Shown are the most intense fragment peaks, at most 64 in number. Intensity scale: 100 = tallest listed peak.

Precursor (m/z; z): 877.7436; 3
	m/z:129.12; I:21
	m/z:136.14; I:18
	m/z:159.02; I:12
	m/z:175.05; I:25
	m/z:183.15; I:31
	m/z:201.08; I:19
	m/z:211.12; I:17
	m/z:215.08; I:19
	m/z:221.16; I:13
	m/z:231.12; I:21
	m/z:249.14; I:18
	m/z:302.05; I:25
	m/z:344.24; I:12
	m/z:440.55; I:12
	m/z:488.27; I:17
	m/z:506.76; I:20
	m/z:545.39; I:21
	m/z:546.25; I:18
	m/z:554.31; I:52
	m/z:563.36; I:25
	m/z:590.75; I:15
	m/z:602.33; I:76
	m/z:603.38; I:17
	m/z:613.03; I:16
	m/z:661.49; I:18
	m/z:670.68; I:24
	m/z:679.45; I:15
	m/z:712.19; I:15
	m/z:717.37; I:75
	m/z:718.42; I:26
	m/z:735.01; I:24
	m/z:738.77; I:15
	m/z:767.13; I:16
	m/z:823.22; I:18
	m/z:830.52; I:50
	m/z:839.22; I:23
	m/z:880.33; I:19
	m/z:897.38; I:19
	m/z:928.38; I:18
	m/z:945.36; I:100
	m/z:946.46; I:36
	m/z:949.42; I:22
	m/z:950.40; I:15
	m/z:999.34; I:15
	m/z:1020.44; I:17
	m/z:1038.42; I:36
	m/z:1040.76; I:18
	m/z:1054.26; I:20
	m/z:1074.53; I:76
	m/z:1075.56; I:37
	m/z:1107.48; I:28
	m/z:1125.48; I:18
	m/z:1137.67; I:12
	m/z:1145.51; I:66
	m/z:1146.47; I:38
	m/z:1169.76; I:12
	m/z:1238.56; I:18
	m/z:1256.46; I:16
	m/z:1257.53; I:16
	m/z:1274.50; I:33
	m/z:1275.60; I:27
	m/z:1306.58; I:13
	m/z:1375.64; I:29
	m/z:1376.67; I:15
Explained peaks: 175.05 y1 | 201.08 y3(2+) | 488.27 y4 | 545.39 y5 | 602.33 y6 | 717.37 y7 | 830.52 y8 | 945.36 y9 | 1074.53 y10 | 1145.51 y11 | 1274.50 y12 | 1375.64 y13 | 999.34 y19(2+) | 880.33 b7 | 1038.42 b9 | 1125.48 b10 | 563.36 b10(2+) | 1256.46 b11 | 1257.53 y12-NH3 | 1020.44 b9-H2O | 1238.56 b11-H2O | 735.01 b13-H2O(2+) | 679.45 b12(2+) or y13-H2O(2+) | 603.38 y6 13C | 718.42 y7 13C | 946.46 y9 13C | 1075.56 y10 13C | 1146.47 y11 13C | 1275.60 y12 13C | 1376.67 y13 13C
Ranked matches:
1. LQQHQNMSASMTEAEDLDGGSLLR - 99%
Monoisotopic mass: 2630.2065 Da; Mass error: +1.0 ppm; Explained intensity: 61%; Backbone bonds with an ion: 16 of 23; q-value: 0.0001; From protein: Exocyst complex component 1 (Exoc1, Q8R3S6); Measured neutral mass: 2630.209 Da; Order taken from the database: L1-Q5, N6-M7, S8-A9

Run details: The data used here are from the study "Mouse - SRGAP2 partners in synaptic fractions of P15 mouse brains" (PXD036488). The sample was taken from Mus musculus. Experimental condition: strain: Swiss; material: brain synaptic membrane fraction; time: postnatal day 15; extract: co-immunoprecipitation, on-bead tryptic digest. The digesting enzyme was trypsin. Fragment spectra were generated by HCD and measured on Orbitrap Fusion. Fragments were measured at unit resolution, so match them within 0.5 m/z.